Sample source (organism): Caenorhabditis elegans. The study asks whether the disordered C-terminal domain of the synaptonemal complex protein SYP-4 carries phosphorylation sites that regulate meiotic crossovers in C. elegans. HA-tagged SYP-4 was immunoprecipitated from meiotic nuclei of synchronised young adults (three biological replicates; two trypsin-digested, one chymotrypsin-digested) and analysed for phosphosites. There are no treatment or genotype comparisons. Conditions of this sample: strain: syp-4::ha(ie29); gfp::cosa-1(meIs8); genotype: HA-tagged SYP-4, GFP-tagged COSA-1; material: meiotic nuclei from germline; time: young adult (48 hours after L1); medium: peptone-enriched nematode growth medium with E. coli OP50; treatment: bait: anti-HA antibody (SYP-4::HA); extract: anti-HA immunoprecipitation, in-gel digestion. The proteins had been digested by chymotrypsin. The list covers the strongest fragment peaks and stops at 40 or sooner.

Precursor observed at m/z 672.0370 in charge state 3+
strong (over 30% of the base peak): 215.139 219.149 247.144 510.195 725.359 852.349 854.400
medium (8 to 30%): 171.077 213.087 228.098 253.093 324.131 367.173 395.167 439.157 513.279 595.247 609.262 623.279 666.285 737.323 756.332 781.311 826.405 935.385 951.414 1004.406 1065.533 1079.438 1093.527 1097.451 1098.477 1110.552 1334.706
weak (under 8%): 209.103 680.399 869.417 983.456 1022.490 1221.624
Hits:
#1 ARPSTPDEPAAKLPLGPTPV, probability 90%
Mods: none
Molecular formula: C90H148N24O28
Mass error: -0.2 ppm
Protein: CCCH-type zinc finger protein oma-1 (oma-1, G5EC86)
Order taken from the database: A1-T5, P6-D7, P9-A10, P14-T18, P19-V20
Peaks accounted for: y2 = 215.139 | b5 = 513.279 | y7 = 680.399 | b7 = 725.359 | a8 = 826.405 | b8 = 854.400 | b10 = 1022.490 | a11 = 1065.533 | b11 = 1093.527 | b12 = 1221.624 | b13 = 1334.706